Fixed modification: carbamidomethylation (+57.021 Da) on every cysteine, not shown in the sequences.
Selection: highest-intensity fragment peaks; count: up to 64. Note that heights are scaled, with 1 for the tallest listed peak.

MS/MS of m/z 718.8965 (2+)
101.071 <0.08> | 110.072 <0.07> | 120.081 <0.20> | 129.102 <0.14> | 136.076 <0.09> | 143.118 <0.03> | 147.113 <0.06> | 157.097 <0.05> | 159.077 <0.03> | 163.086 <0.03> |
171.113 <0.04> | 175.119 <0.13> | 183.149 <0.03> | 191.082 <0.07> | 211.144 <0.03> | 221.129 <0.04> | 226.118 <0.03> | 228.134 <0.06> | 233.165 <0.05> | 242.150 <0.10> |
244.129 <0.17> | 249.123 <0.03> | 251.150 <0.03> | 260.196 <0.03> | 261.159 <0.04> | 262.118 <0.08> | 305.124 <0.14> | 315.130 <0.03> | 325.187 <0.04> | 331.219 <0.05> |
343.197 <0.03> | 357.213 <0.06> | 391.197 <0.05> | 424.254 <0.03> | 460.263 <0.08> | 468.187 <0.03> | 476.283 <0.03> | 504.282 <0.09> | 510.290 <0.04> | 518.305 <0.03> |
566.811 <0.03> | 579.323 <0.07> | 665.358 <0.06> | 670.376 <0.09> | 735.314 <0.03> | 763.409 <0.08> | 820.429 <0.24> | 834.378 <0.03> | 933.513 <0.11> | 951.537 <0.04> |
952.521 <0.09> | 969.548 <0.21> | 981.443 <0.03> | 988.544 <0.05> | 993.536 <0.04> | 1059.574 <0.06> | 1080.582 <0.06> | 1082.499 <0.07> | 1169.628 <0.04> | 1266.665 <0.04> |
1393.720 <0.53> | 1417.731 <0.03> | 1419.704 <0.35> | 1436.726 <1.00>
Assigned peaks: imm. Q = 101.071; imm. H = 110.072; imm. F = 120.081; b3-H2O = 226.118; b3 = 244.129; int(PQV) = 325.187; b4 = 357.213; int(PQVV) = 424.254; a5 = 476.283; b5 = 504.282; y5 = 579.323; y7 = 763.409; y8 = 820.429; y9 = 933.513; y10 = 1080.582
Ranking:
- SGVIFIGPSPQVVH (0.85)
Mods: none
Theoretical neutral mass: 1435.7823 Da
Precursor error: -2.7 ppm
Share of listed intensity explained: 23%
Bond coverage: 6 of 13
Measured neutral mass: 1435.778 Da
Peptide ends: one end was not made by the enzyme
Residues the ladder does not order: S1-V3, P8-S9, P10-H14

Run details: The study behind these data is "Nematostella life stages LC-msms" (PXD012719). The sample is from Nematostella vectensis. Digestion of the proteins employed trypsin. The experiment used Q Exactive as its mass spectrometer. Fragments with a clear isotope pattern were recalculated as singly charged ions.